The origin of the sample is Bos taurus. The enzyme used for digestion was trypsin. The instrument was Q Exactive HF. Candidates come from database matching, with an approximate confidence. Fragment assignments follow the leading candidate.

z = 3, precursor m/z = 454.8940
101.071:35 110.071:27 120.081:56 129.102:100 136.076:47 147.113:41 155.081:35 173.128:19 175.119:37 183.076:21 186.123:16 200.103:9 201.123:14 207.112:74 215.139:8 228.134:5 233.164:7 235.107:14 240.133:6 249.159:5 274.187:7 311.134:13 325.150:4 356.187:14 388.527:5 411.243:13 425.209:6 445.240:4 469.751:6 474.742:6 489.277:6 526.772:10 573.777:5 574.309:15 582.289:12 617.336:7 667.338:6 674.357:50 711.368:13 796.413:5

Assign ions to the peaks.
m/z 136.08: imm. Y
m/z 175.12: y1
m/z 155.08: a2
m/z 101.07: imm. Q
m/z 110.07: imm. H
m/z 183.08: b2
m/z 574.31: y4
m/z 356.19: y5²⁺
m/z 311.13: b3
m/z 711.37: y5
m/z 411.24: y3
m/z 582.29: y9-NH3²⁺
m/z 526.77: y8²⁺
m/z 274.19: y2
m/z 469.75: y7²⁺

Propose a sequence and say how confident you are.
(pyro)-QAQNVQHYHVR
Estimated confidence: 0.99

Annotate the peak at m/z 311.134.
You are looking at b3 at m/z 311.134, which corresponds to the first 3 residues (QAQ), charge 1+.